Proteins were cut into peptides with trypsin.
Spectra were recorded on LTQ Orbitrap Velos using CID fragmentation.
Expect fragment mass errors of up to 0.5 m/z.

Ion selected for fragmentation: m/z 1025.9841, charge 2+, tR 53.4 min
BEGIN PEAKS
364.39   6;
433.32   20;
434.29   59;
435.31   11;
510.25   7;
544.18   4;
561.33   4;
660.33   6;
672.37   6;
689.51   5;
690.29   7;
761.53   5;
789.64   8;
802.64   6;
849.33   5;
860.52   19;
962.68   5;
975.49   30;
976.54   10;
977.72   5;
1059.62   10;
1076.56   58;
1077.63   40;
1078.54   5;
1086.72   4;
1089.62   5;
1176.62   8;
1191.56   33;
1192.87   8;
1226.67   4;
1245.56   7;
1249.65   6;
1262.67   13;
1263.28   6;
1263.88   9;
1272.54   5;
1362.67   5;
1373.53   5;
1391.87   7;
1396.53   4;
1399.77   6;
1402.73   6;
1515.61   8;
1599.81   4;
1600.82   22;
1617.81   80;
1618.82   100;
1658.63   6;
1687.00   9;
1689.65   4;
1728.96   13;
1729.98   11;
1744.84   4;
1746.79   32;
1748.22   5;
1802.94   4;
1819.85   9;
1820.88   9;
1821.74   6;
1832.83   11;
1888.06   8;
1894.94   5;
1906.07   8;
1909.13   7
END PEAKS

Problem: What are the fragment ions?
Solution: 561.33 y5, 689.51 y6 +Q, 1076.56 y9 +NC[+57.0215]I, 1191.56 y10 +D, 1262.67 y11 +A, 1617.81 y14 +PEE, 434.29 b1 +[+304.2054]-E, 660.33 b3 +PE, 860.52 b5 +EA, 975.49 b6 +D, 1089.62 b7 +N, 1249.65 b8 +C[+57.0215], 1362.67 b9 +I, 1819.85 b13, 672.37 y6-17, 1059.62 y9-17, 1245.56 y11-17, 1599.81 y14-18, 1600.82 y14-17, 1802.94 b13-17, 761.53 a4, 435.31 b1 13C, 976.54 b6 13C, 1077.63 y9 13C, 1618.82 y14 13C, 1820.88 b13 13C

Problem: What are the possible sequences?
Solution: [+304.2054]-EPEEADNC[+57.0215]IQTLDGR, secure